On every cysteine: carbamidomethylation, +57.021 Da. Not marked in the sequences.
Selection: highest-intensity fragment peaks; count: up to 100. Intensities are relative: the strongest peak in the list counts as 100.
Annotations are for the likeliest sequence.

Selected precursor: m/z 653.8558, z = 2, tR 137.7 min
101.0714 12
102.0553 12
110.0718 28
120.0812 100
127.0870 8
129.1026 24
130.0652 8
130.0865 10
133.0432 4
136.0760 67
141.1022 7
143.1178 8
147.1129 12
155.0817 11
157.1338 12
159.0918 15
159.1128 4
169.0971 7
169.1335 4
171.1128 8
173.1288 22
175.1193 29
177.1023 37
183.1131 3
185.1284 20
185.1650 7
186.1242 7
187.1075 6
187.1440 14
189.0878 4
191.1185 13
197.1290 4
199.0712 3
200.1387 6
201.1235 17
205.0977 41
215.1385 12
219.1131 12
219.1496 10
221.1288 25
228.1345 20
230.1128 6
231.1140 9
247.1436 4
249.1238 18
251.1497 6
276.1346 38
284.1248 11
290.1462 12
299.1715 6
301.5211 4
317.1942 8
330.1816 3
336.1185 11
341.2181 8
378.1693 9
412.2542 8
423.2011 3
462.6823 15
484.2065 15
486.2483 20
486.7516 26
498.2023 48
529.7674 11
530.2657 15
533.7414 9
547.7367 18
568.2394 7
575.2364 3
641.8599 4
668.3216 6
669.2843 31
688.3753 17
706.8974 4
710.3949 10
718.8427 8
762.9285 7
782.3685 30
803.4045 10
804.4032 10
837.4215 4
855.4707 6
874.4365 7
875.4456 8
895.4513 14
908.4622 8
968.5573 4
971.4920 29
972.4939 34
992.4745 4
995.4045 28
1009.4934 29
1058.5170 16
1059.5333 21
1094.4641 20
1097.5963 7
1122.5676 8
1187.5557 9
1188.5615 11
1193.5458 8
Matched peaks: y1 = 175.12, y2 = 290.15, y4 = 568.24, y5 = 669.28, y6 = 782.37, y7 = 895.45, y8 = 1009.49, b2 = 185.13, b4 = 412.25, y8-NH3 = 992.47, a2 = 157.13, imm. Y = 136.08
Peptide: LAINLITYDDR [0.99]
Chemical formula: C58H95N15O19
Cleavages seen: 8 of 10
Peptide ends: one end was not made by the enzyme
Residues whose order the peaks leave open: L1-A2, Y8-D9

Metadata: Conditions of this sample: organism: Gallus gallus; fraction: high-pH fraction 7. Digestion of the proteins employed trypsin. For these measurements the instrument was Q Exactive and fragmentation was done by HCD.